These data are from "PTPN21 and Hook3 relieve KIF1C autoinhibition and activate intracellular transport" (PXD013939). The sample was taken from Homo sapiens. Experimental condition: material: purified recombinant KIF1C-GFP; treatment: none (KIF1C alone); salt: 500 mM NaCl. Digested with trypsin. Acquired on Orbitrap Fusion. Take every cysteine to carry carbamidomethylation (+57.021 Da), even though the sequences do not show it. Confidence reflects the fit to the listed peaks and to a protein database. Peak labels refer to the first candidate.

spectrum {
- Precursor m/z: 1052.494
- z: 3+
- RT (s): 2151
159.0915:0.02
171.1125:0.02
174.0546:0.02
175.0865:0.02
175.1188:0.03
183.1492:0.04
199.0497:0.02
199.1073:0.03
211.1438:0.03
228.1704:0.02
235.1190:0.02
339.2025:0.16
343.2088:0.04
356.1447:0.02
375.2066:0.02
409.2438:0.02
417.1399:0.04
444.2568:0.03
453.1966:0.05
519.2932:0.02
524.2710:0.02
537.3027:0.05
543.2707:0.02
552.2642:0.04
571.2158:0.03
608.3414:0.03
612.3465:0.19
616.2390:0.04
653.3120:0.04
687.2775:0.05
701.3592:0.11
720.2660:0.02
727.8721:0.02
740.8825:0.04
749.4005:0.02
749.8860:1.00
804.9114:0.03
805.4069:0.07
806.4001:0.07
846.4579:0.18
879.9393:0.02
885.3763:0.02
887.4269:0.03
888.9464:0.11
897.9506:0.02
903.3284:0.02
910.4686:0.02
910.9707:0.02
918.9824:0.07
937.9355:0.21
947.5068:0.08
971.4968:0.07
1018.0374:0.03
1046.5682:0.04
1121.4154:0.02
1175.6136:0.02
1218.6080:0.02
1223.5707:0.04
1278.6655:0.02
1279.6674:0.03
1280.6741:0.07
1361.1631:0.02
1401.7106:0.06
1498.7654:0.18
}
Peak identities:
| m/z | ion |
|---|---|
| 175.12 | y1 +R |
| 343.21 | y3 +PA |
| 444.26 | y4 +T |
| 612.35 | y6 +PA |
| 749.40 | y7 +H |
| 375.21 | y7++ |
| 846.46 | y8 +P |
| 947.51 | y9 +T |
| 1046.57 | y10 +V |
| 1175.61 | y11 +E |
| 1401.71 | y13 +PE |
| 701.36 | y13++ |
| 1498.77 | y14 +P |
| 749.89 | y14++ |
| 918.98 | y17++ +PLQ |
| 1018.04 | y19++ +PT |
| 1218.61 | y24++ |
| 1361.16 | y27++ +PGM |
| 720.27 | b6 |
| 1121.42 | b11 |
| 740.88 | y14-H2O++ |
| 804.91 | y15-H2O++ |
| 805.41 | y15-NH3++ |
| 910.47 | y17-NH3++ |
| 417.14 | b3-H2O |
| 571.22 | b5-H2O |
| 903.33 | b9-H2O |
| 171.11 | internal PT-CO |
| 183.15 | internal PL-CO |
| 199.11 | internal PT |
| 211.14 | internal PL |
| 235.12 | internal PH |
| 339.20 | internal PLQ |
| 356.14 | internal PEE |
| 409.24 | internal PTPL |
| 453.20 | internal PPEE |
| 537.30 | internal PTPLQ |
| 552.26 | internal PPEEV |
| 653.31 | internal PPEEVT |
| 159.09 | immonium W |
| 910.97 | y17-NH3++ isotope |
Possible sequences:
1) ESW[+31.9898]PGMGSGEAPTPLQPPEEVTPHPATPAR - good, 85%
Intensity explained: 75%; Backbone bonds with an ion: 15 of 29; Protein match: Kinesin-like protein KIF1C (KIF1C, O43896); Position in protein: 989-1018; Measured neutral mass: 3154.460 Da